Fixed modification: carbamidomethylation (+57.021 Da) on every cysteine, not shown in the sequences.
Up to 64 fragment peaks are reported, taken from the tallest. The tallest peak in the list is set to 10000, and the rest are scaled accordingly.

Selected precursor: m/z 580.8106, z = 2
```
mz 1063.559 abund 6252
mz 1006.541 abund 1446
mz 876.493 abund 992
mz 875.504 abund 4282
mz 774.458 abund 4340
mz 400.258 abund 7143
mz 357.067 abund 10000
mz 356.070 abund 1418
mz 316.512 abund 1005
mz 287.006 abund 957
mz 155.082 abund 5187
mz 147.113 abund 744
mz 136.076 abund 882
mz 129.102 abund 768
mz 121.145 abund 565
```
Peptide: PGMTGGFLPGVK
Estimated confidence: 0.99
Other contenders: none close
PTMs: none
Elemental formula: C53H85N13O14S
Error: +0.6 ppm
Cleavages seen: 6 of 11
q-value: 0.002
Measured neutral mass: 1159.607 Da
Residues whose order the peaks leave open: G5-L8, P9-V11
Labelled peaks:
| m/z | ion |
|---|---|
| 400.258 | y4 |
| 1063.559 | y11 |
| 155.082 | b2 |
| 774.458 | y8 |
| 875.504 | y9 |
| 1006.541 | y10 |
| 129.102 | y1-H2O |
| 147.113 | y1 |

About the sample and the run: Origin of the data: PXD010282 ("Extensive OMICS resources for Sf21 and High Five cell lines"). The study covers Spodoptera frugiperda and Trichoplusia ni. Sample details: strain: High Five; material: cells; extract: tryptic peptides, high pH reversed-phase prefractionated; method: MaxQuant Andromeda peak list, HCD FTMS. Protease used: trypsin. Processing: isotope clusters collapsed and converted to charge 1; other peaks left as measured.